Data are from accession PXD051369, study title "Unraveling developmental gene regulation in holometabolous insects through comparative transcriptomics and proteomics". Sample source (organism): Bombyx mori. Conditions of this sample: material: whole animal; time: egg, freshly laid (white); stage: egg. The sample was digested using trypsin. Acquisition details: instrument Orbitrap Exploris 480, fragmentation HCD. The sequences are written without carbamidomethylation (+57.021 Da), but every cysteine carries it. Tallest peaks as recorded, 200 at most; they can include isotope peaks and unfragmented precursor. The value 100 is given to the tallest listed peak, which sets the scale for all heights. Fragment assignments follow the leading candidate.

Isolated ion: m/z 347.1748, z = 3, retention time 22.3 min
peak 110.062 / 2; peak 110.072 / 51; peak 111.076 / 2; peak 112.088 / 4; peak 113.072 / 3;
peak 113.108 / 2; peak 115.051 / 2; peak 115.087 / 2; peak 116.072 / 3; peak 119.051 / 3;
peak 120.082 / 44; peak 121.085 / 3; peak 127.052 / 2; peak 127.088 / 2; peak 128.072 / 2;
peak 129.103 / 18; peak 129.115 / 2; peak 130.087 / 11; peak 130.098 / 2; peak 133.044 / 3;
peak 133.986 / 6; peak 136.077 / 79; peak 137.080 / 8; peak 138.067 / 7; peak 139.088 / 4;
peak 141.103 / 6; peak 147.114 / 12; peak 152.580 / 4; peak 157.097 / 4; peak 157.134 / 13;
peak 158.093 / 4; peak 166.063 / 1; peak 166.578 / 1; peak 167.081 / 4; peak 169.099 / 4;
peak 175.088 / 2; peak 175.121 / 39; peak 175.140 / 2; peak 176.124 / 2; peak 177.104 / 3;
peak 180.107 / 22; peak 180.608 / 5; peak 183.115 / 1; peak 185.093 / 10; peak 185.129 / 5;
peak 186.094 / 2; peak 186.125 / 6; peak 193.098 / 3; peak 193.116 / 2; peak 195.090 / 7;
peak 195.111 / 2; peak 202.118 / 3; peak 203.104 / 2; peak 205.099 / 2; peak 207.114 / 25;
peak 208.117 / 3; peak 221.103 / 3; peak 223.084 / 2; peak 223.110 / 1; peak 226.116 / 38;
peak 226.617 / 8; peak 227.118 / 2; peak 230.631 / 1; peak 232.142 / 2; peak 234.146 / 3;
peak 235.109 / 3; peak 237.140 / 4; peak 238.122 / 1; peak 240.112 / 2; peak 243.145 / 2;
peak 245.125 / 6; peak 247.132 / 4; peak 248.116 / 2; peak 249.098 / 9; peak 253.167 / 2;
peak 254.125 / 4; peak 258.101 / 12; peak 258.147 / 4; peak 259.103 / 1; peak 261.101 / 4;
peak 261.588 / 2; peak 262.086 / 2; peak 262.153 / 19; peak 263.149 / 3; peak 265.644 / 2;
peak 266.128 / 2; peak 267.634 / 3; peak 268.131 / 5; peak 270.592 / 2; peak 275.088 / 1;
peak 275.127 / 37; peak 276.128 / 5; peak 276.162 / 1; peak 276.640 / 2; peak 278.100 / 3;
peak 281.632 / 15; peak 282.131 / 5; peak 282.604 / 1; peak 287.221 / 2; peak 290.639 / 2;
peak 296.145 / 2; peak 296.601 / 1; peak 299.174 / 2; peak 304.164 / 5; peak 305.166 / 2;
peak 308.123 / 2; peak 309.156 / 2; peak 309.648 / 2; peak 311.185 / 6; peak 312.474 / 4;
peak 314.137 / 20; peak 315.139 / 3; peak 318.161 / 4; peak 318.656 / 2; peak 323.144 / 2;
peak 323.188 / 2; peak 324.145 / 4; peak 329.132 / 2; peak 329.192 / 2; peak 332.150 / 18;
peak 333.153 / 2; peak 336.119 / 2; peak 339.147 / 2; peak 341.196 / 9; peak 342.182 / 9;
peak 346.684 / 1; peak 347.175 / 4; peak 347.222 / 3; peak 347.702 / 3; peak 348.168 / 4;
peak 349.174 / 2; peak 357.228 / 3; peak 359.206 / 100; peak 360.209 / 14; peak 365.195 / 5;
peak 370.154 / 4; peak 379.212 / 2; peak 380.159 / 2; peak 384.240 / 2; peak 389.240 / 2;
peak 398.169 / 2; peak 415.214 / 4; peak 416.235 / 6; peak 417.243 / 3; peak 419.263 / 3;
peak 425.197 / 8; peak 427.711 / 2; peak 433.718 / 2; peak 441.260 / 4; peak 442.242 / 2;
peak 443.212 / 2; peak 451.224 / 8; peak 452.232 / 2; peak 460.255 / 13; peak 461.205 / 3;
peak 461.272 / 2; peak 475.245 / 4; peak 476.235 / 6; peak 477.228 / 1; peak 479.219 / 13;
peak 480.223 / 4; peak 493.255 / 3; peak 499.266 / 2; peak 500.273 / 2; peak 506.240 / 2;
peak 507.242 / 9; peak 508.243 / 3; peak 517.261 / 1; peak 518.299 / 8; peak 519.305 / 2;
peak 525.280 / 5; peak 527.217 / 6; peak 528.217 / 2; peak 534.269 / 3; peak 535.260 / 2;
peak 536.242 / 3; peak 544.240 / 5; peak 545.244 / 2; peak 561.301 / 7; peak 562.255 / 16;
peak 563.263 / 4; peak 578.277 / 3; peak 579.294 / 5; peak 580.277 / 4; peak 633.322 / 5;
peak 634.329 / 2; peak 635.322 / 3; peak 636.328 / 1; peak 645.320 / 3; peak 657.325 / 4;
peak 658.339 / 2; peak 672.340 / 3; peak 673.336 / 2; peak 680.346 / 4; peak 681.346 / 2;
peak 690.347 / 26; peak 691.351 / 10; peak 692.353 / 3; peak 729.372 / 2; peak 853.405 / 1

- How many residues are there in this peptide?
  Residues: 9.

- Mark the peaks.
  175.121 is y1 +R | 262.153 is y2 +S | 359.206 is y3 +P | 180.107 is y3^2+ | 460.255 is y4 +T | 230.631 is y4^2+ | 561.301 is y5 +T | 275.127 is b2 +HH | 138.067 is b2^2+ | 332.150 is b3 +G | 166.578 is b3^2+ | 479.219 is b4 +F | 240.112 is b4^2+ | 290.639 is b5^2+ +T | 158.093 is y1-NH3 | 245.125 is y2-NH3 | 341.196 is y3-H2O | 342.182 is y3-NH3 | 442.242 is y4-H2O | 314.137 is b3-H2O | 461.205 is b4-H2O | 562.255 is b5-H2O | 281.632 is b5-H2O^2+ | 247.132 is a2 | 451.224 is a4 | 347.175 is prec^3+ | 157.097 is PS-CO internal | 167.081 is PS-H2O internal | 177.104 is GF-CO internal | 185.093 is PS internal | 195.090 is HG internal | 203.104 is TT internal | 205.099 is GF internal | 110.072 is immonium H | 112.088 is immonium R-NH3 | 120.082 is immonium F | 129.115 is immonium R | 111.076 is immonium H M+1 | 121.085 is immonium F M+1 | 176.124 is y1 M+1 | 180.608 is y3^2+ M+1 | 276.128 is b2 M+1 | 282.131 is b5-H2O^2+ M+1 | 315.139 is b3-H2O M+1 | 333.153 is b3 M+1 | 360.209 is y3 M+1 | 452.232 is a4 M+1 | 480.223 is b4 M+1 | 563.263 is b5-H2O M+1

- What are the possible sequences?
  HHGFTTPSR (confident)

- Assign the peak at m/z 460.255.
  Peak m/z 460.255 -> y4: the last 4 residues (TPSR), charge 1+.

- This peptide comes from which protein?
  Superoxide dismutase [Cu-Zn] (time, Q08J22), residues 17 to 25 (not unique: other genes encoding it, 1).

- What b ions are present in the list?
  b2, b3, b4 and b5.

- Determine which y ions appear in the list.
  y1, y2, y3, y4 and y5.